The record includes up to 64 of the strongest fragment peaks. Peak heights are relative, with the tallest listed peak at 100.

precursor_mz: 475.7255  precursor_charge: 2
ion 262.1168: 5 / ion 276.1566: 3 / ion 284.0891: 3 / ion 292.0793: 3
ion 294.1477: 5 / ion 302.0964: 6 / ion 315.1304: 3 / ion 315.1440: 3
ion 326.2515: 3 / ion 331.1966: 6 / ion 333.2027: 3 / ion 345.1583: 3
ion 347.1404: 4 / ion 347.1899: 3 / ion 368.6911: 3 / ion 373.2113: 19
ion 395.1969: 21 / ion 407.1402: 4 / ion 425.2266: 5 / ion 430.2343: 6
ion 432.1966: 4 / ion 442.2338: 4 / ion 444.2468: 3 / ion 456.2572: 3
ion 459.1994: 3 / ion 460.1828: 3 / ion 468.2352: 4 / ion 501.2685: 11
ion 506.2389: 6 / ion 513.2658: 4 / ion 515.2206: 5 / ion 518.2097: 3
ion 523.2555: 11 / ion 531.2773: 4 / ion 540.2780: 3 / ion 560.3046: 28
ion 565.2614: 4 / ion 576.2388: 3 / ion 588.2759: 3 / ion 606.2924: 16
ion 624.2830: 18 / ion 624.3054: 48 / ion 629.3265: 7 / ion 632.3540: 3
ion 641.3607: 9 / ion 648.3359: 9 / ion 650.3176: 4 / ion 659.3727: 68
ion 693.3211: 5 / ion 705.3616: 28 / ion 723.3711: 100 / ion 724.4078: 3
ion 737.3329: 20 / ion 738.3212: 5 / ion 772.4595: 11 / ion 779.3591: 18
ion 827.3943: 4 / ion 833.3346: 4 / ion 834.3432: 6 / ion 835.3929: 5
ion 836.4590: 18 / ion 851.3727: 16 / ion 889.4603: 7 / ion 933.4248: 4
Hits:
- VNMC[Carbamidomethyl]VAEK [high]
Formula: C38H67N11O13S2
Calculated monoisotopic mass: 949.4361 Da
Error: +0.3 ppm
Matched intensity: 11%
Cleavages seen: 5 of 7
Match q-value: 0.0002
Protein: DUF1036 domain-containing protein (BruAb1_1734, Q57BD2)
Peak annotations: 276.1566 (y2); 345.1583 (b3); 347.1899 (y3); 588.2759 (y5-H2O); 606.2924 (y5); 737.3329 (y6); 834.3432 (y7-NH3); 851.3727 (y7)
Likely interfering peptide: DEGFGAPEK (2+, m/z 475.22): 302.0964 (b3); 444.2468 (y4); 501.2685 (y5); 648.3359 (y6)

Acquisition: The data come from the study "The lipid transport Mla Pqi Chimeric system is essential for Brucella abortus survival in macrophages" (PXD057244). This sample is of Brucella abortus origin. Experimental condition: material: cell lysate; extract: Strep-tag affinity pull-down of MpcA (MagStrep XT beads). The protein sample was treated with trypsin for digestion. Instrument used: timsTOF Pro.